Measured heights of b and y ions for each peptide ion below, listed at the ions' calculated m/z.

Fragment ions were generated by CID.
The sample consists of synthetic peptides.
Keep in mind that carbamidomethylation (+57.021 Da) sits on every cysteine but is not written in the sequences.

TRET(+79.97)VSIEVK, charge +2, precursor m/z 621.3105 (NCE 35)
246.1812 69 y2
258.1561 9 b2
288.1736 1 y5++
334.1442 2 b5++
337.7078 2 y6++
375.2238 21 y3
387.1987 20 b3
434.2022 2 b7++
488.3079 25 y4
492.7361 2 y8++
498.7235 9 b8++
548.2578 7 b9++
568.2126 46 b4
570.7867 25 y9++
575.3399 69 y5
667.2811 8 b5
674.4083 100 y6
754.3131 5 b6
855.4223 4 y7
867.3972 11 b7
984.4649 5 y8
996.4398 97 b8
1095.5082 39 b9

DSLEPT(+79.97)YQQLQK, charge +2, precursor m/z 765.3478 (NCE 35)
275.1714 2 y2
316.1503 5 b3
388.2554 3 y3
445.1929 32 b4
494.7286 4 y7++
516.3140 7 y4
543.2550 22 y8++
607.7763 7 y9++
644.3726 10 y5
664.3183 9 y10++
707.8344 6 y11++
807.4359 2 y6
886.3230 3 b7
988.4500 8 y7
1014.3816 2 b8
1085.5027 100 y8
1142.4402 2 b9
1255.5242 2 b10
1383.5828 3 b11

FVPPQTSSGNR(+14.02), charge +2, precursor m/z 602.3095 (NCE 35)
247.1441 1 b2
479.2411 100 y9++
860.4221 1 y8
957.4749 5 y9

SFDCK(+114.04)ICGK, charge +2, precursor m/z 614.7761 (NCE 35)
204.1343 12 y2
235.1077 10 b2
350.1347 12 b3
364.1649 57 y3
433.1973 1 b6++
440.2124 21 y6++
477.2490 40 y4
497.7259 100 y7++
510.1653 6 b4
541.7233 3 b8++
571.2601 19 y8++
719.3868 24 y5
752.3032 17 b5
865.3873 41 b6
879.4175 31 y6
994.4445 49 y7
1025.4180 25 b7
1082.4393 7 b8

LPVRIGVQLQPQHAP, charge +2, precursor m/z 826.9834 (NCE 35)
324.1666 2 y3
466.3136 1 b4
549.2780 6 y5
579.3977 2 b5
665.4037 1 b12++
672.3807 2 y12++
677.3365 2 y6
721.9150 1 y13++
733.9332 44 b13++
735.4875 6 b7
769.4517 100 b14++
770.4413 58 y14++
863.5461 3 b8
976.6302 5 b9
1104.6888 32 b10
1329.8002 7 b12

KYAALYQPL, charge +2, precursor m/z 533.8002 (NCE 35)
229.1547 69 y2
292.1656 3 b2
357.2133 10 y3
363.2027 3 b3
419.7265 3 b7++
434.2398 9 b4
468.2529 9 b8++
520.2766 21 y4
547.3239 28 b5
633.3607 6 y5
704.3978 3 y6
710.3872 26 b6
838.4457 100 b7

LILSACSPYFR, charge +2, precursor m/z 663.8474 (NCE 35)
227.1754 20 b2
322.1874 3 y2
340.2595 14 b3
427.2915 6 b4
450.7053 4 y7++
485.2507 3 y3
494.2213 2 y8++
498.3286 13 b5
550.7633 100 y9++
582.3035 29 y4
607.3054 7 y10++
669.3355 17 y5
745.3913 8 b7
829.3661 70 y6
900.4033 30 y7
987.4353 67 y8
1005.5074 2 b9
1100.5193 50 y9
1152.5758 4 b10